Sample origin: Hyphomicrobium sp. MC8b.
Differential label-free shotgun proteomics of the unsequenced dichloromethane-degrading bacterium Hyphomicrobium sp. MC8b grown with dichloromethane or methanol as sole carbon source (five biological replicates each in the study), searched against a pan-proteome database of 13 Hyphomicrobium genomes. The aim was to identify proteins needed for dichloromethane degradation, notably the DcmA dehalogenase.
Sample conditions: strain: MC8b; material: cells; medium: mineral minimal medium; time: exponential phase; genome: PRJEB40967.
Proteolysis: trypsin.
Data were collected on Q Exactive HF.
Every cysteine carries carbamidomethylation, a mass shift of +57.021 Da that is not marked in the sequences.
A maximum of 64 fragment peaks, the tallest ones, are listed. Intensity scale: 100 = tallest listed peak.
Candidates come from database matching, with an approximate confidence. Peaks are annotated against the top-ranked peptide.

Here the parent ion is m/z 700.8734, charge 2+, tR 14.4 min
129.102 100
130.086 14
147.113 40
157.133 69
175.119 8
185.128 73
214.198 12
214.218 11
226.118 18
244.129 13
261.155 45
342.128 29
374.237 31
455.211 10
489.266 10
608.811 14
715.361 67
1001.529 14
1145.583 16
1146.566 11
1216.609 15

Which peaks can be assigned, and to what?
147.11 is y1, 261.16 is y2, 374.24 is y3, 489.27 is y4, 715.36 is y6, 1001.53 is y9, 1145.58 is y11, 1216.61 is y12, 608.81 is y12++, 185.13 is b2, 129.10 is y1-H2O, 130.09 is y1-NH3, 244.13 is y2-NH3, 157.13 is a2, 342.13 is internal-PED, 455.21 is internal-PEDI

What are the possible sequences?
* IAAGSGTKPEDINK	very high, 99%

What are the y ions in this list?
y1, y2, y3, y4, y6, y9, y11 and y12.

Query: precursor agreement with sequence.
Theoretical m/z 700.8726; mass error +1.1 ppm.

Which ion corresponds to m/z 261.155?
Ion: y2. m/z: 261.155. Corresponds to the last 2 residues (NK), charge 1+.

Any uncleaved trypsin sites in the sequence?
It has none.